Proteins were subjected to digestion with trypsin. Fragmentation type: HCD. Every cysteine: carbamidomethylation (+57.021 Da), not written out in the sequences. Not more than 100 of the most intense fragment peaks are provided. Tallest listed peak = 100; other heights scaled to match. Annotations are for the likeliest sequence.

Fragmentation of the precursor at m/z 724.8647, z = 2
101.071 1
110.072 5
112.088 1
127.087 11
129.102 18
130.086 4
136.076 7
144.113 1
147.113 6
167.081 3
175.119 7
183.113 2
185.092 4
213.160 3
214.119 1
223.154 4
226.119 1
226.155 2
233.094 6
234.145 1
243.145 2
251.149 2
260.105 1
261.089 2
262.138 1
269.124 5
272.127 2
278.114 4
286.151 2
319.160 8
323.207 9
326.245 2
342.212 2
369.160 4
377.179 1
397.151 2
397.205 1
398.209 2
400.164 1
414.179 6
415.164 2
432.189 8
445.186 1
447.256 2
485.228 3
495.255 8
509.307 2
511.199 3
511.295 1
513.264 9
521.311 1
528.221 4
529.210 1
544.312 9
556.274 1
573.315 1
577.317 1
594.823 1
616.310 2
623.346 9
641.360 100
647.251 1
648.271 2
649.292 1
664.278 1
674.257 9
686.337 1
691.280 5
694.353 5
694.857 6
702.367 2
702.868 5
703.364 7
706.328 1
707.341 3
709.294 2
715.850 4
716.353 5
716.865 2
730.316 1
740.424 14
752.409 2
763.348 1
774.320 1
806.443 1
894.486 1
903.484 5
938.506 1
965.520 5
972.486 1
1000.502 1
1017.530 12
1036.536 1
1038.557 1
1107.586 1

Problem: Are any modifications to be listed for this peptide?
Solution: Yes, it bears carbamylation on the N-terminus.

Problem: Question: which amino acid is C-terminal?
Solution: Lysine, symbol K.

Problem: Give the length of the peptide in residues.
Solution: The peptide has 12 residues.

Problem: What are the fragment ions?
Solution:
* 129.102 = y1-H2O
* 130.086 = y1-NH3
* 136.076 = immonium Y
* 147.113 = y1
* 226.155 = internal PK
* 243.145 = internal KN
* 262.138 = y2
* 278.114 = internal NY
* 319.160 = y3
* 323.207 = internal PPK
* 377.179 = internal NYV
* 414.179 = b3-H2O
* 415.164 = b3-NH3
* 432.189 = b3
* 447.256 = y4
* 495.255 = internal PPKGD
* 528.221 = b4-H2O
* 529.210 = b4-NH3
* 544.312 = y5
* 573.315 = y10++
* 623.346 = y6-H2O
* 641.360 = y6
* 691.280 = b5-H2O
* 709.294 = b5
* 715.850 = precursor-H2O++
* 716.353 = precursor-NH3++
* 740.424 = y7
* 903.484 = y8
* 1000.502 = y9-NH3
* 1017.530 = y9

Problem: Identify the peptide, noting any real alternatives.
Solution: (+43.01)-EMKNYVPPKGDK
Chance of being right: 98%
Other possibilities: n/a

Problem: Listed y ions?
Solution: y1, y2, y3, y4, y5, y6, y7, y8, y9 and y10.

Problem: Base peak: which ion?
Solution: The peak at m/z 641.360 is y6: the last 6 residues (PPKGDK), charge 1+.

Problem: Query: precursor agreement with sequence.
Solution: Using the theoretical m/z of 724.8638, one obtains an error of +1.3 ppm.